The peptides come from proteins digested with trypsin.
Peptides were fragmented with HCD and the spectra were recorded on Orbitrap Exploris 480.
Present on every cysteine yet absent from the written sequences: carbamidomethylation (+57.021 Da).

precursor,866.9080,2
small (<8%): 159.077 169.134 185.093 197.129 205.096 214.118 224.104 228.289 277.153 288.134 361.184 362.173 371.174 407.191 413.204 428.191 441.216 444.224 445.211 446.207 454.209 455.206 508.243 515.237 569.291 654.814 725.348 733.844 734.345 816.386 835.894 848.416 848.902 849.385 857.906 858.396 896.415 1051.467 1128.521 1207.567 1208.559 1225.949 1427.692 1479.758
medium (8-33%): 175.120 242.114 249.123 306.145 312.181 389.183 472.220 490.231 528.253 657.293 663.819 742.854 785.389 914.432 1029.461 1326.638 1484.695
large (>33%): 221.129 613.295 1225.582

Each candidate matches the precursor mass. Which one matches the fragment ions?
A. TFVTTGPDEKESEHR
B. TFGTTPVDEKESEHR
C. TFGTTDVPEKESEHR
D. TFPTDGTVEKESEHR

(B)
Matched b and y ion counts: 13 for A, 22 for B, 19 for C and 11 for D.

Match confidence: 99%
Assignments: 159.077 internal GT | 169.134 internal PV-CO | 175.120 y1 | 197.129 internal PV | 205.096 internal FG | 221.129 a2 | 249.123 b2 | 288.134 b3-H2O | 306.145 b3 | 312.181 y2 | 389.183 b4-H2O | 407.191 b4 | 413.204 internal TPVD | 441.216 y3 | 490.231 b5-H2O | 508.243 b5 | 515.237 y8 2+ | 528.253 y4 | 569.291 internal PVDEK | 613.295 y10 2+ | 654.814 y11-H2O 2+ | 657.293 y5 | 663.819 y11 2+ | 733.844 y13-H2O 2+ | 734.345 y13-NH3 2+ | 742.854 y13 2+ | 785.389 y6 | 816.386 y14 2+ | 857.906 prec-H2O 2+ | 858.396 prec-NH3 2+ | 896.415 y7-H2O | 914.432 y7 | 1029.461 y8 | 1128.521 y9 | 1207.567 y10-H2O | 1208.559 y10-NH3 | 1225.582 y10 | 1326.638 y11 | 1427.692 y12 | 1484.695 y13